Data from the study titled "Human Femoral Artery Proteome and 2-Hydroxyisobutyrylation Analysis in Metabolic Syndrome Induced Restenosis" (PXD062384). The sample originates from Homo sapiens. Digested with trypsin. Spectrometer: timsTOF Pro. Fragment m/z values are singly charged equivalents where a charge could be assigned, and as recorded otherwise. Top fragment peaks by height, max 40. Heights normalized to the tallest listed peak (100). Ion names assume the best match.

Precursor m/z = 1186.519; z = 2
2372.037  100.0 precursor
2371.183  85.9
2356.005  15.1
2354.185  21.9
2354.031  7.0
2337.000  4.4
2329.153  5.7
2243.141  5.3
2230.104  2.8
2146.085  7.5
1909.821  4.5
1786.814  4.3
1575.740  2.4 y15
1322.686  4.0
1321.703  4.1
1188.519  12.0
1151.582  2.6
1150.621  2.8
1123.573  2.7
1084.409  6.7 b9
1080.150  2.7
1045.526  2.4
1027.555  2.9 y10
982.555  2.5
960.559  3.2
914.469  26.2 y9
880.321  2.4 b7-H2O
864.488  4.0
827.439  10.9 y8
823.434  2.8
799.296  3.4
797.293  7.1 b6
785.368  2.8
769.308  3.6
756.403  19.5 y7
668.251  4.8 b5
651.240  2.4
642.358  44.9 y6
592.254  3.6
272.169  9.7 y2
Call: VYC(cam)NMETGETC(cam)ISANPSSVPR
Posterior probability: 0.90
Close rivals: none close
Elemental formula: C96H154N28O36S3 | Monoisotopic mass: 2371.0243 Da | Matched intensity: 51% | Bond coverage: 9 of 20 | Precursor neutral mass: 2371.023 Da | Order taken from the database: V1-M5, T7-E9, T10-C11, P16-V19, P20-R21